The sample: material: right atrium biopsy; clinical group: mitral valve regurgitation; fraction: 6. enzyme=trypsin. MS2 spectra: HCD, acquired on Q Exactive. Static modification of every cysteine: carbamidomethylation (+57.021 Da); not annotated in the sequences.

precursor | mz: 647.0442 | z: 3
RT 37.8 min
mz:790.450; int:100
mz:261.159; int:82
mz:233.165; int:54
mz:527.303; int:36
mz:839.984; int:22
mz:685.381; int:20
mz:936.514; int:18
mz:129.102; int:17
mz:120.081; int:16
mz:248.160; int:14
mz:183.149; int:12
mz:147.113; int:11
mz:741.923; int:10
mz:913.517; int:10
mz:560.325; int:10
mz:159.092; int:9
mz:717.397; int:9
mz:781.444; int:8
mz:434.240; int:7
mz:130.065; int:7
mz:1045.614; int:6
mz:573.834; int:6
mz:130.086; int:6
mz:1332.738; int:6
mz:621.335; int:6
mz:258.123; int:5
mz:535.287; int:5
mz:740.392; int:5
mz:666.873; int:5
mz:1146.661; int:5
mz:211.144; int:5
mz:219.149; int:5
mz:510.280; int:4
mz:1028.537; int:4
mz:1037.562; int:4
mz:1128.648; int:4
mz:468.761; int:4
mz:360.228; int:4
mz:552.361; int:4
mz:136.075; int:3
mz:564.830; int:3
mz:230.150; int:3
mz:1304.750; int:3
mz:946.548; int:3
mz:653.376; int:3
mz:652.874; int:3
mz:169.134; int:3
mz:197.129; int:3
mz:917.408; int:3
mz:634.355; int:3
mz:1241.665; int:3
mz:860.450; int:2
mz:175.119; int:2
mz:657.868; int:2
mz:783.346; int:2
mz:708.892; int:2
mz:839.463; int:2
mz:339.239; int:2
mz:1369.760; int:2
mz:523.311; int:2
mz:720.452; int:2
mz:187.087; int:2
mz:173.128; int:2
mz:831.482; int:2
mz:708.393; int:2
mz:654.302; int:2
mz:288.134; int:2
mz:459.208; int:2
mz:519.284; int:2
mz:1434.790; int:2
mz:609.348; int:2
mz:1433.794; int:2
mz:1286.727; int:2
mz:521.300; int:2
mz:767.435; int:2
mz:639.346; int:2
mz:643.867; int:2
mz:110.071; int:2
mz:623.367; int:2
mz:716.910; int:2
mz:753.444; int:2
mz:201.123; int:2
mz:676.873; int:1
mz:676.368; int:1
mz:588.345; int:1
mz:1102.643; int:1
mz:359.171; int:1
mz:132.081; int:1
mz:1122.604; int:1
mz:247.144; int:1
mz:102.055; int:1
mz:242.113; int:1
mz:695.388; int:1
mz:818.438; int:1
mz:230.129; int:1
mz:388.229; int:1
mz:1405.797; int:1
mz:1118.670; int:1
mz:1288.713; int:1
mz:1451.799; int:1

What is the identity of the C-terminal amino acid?
Lysine, symbol K.

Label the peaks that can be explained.
imm E 102.06, imm F 120.08, y1-H2O 129.10, y1-NH3 130.09, y1 147.11, imm W 159.09, int(VP-CO) 169.13, int(VT-CO) 173.13, int(PI-CO) 183.15, int(VP) 197.13, int(VT) 201.12, int(PI) 211.14, int(FV-CO) 219.15, y2-H2O 230.15, a2 233.17, int(FV) 247.14, y2 248.16, b2 261.16, int(TW) 288.13, int(PIK) 339.24, b3 360.23, y3 434.24, y14(3+) 527.30, y4 535.29, int(PIKGR) 552.36, y15(3+) 560.33, y16(3+) 609.35, y11(2+) 621.34, y5 634.36, y12-NH3(2+) 676.87, y12(2+) 685.38, y13(2+) 741.92, b14(2+) 753.44, y14-H2O(2+) 781.44, y14(2+) 790.45, y15(2+) 839.98, y7 860.45, y16(2+) 913.52, y9 1028.54, y11 1241.67, y12 1369.76

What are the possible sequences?
- IFVPIKGRPAPEVTWTK (confidence 0.99)